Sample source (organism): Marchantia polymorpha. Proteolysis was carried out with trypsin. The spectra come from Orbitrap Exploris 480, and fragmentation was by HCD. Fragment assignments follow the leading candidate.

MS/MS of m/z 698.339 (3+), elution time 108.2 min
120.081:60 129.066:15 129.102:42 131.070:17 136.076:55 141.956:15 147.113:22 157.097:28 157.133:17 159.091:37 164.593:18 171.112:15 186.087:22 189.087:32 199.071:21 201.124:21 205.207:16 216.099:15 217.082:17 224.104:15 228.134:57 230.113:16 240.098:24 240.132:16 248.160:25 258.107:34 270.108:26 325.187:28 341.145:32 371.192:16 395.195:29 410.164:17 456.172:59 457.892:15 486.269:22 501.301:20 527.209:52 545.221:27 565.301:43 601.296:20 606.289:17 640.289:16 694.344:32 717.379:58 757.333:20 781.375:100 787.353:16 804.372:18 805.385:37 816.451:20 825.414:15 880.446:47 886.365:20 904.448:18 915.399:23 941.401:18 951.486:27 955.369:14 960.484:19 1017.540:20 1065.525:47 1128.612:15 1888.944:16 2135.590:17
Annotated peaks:
781.375 y7
456.172 b5-H2O
717.379 y7-CH4SO
228.134 int(IN)
527.209 b6-H2O
880.446 y8
1065.525 y10
565.301 y5
129.102 y1-H2O
258.107 int(EQ)
694.344 y6
341.145 b4-H2O
189.087 a2
395.195 y3
545.221 b6
951.486 y9
270.108 b3-H2O
248.160 y2
240.098 int(EQ-H2O)
915.399 b9
186.087 int(NA)
147.113 y1
199.071 b2-H2O
501.301 y5-CH4SO
816.451 y8-CH4SO
217.082 b2
787.353 b8
371.192 int(LEQ)
230.113 int(SAA)
640.289 b7-H2O
171.112 int(AV)
Peptide: ESAADALEQINAVSEGIM[Oxidation]TK [near certain]
Formula: C86H145N23O35S | Theoretical neutral mass: 2091.9994 Da | Bond coverage: 13 of 19 | Termini: one end was not made by the enzyme | Order not fixed by the main ion series: E1-S2, A3-A6, L7-E8, G16-I17